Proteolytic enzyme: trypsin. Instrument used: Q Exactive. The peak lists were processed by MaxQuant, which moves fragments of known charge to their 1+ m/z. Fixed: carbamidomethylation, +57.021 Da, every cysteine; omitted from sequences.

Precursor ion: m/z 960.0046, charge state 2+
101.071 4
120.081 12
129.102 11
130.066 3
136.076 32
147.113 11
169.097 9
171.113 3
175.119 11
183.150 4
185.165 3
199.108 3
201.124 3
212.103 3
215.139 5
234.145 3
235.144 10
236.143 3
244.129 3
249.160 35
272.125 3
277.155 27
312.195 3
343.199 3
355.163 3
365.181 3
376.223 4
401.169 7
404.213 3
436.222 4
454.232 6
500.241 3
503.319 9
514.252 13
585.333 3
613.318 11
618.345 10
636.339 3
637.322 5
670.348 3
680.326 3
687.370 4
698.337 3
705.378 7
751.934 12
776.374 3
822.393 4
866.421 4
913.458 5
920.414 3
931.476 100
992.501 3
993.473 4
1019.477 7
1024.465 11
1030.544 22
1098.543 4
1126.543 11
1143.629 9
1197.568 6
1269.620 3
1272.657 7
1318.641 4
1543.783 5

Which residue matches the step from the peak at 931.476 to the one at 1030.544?
A residue mass of 99.068, that of valine (V), matches the observed gap of 99.068.

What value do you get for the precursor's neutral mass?
1917.995 Da; that is (m/z − 1.00728) times 2.

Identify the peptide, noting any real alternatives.
YIVDGVEIVPESN(+0.98)GVLSK
Reliability: almost certain

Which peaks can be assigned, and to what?
y1-H2O = 129.10; immonium Y = 136.08; y1 = 147.11; int LS = 201.12; y2 = 234.15; a2 = 249.16; int VDG = 272.13; b2 = 277.16; b3 = 376.22; int DGVE = 401.17; y5 = 503.32; y6 = 618.35; y7-H2O = 687.37; y7 = 705.38; y9-H2O = 913.46; y9 = 931.48; y10 = 1030.54; y11 = 1143.63; y12 = 1272.66; y15 = 1543.78

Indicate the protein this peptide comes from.
Uncharacterized protein (Tb11.01.8770, Q380Y7), residues 340 to 357.